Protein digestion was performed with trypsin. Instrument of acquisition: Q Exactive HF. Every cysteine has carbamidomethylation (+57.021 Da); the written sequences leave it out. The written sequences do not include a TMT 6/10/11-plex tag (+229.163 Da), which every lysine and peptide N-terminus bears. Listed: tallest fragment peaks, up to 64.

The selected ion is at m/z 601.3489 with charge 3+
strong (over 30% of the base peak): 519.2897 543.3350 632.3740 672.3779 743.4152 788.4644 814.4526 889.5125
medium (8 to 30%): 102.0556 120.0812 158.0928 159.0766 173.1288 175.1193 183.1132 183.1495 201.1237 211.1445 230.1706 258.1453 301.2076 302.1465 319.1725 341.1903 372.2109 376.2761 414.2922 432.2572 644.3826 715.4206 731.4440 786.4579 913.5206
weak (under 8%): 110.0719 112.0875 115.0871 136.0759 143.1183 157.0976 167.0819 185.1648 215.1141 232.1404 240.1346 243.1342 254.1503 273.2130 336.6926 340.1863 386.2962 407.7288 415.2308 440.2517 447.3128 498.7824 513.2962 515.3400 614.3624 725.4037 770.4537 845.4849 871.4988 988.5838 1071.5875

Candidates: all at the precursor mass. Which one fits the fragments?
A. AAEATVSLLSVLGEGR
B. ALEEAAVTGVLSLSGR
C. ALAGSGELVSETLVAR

B = ALEEAAVTGVLSLSGR. Tally of matched b and y ions: 3 for A, 18 for B and 3 for C.

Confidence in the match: 99%
Marked peaks:
m/z 102.0556: imm E
m/z 112.0875: imm R-NH3
m/z 157.0976: internal-GV
m/z 158.0928: y1-NH3+
m/z 159.0766: internal-TG
m/z 173.1288: internal-VT-CO
m/z 175.1193: y1+
m/z 183.1132: internal-VT-H2O
m/z 201.1237: internal-VT
m/z 215.1141: y2-NH3+
m/z 230.1706: cleaved tag
m/z 232.1404: y2+
m/z 240.1346: internal-VTG-H2O
m/z 243.1342: internal-LE
m/z 258.1453: internal-VTG
m/z 273.2130: a1+
m/z 301.2076: b1+
m/z 302.1465: y3-NH3+
m/z 319.1725: y3+
m/z 386.2962: a2+
m/z 414.2922: b2+
m/z 415.2308: y4-NH3+
m/z 432.2572: y4+
m/z 515.3400: a3+
m/z 519.2897: y5+
m/z 543.3350: b3+
m/z 614.3624: y6-H2O+
m/z 632.3740: y6+
m/z 644.3826: a4+
m/z 672.3779: b4+
m/z 715.4206: a5+
m/z 725.4037: b5-H2O+
m/z 731.4440: y7+
m/z 743.4152: b5+
m/z 770.4537: y8-H2O+
m/z 786.4579: a6+
m/z 788.4644: y8+
m/z 814.4526: b6+
m/z 871.4988: y9-H2O+
m/z 889.5125: y9+
m/z 913.5206: b7+
m/z 988.5838: y10+
m/z 1071.5875: b9+